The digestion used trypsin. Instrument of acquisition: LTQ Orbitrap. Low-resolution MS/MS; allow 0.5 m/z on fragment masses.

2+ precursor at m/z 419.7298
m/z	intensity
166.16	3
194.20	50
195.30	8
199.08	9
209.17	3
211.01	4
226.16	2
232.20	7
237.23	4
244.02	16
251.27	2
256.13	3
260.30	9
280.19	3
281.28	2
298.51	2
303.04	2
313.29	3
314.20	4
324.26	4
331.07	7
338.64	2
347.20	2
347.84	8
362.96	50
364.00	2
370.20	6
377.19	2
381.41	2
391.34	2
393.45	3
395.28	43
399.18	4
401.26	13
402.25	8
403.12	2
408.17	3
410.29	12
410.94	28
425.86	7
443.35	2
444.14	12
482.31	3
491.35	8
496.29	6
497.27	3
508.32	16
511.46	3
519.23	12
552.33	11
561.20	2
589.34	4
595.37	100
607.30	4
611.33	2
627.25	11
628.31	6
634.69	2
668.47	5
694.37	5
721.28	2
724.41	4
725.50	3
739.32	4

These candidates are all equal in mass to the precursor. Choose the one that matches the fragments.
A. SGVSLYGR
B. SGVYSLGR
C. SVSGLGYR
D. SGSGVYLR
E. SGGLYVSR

SGVSLYGR, option A. Match counts for b and y ions: 11 for A, 7 for B, 5 for C, 4 for D and 2 for E.

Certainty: near certain
Fragment ions:
232.20 y2+
395.28 y3+
508.32 y4+
595.37 y5+
694.37 y6+
347.84 y6++
244.02 b3+
331.07 b4+
444.14 b5+
607.30 b6+
377.19 y3-H2O+
491.35 y4-NH3+
226.16 b3-H2O+
589.34 b6-H2O+
410.94 precursor-H2O++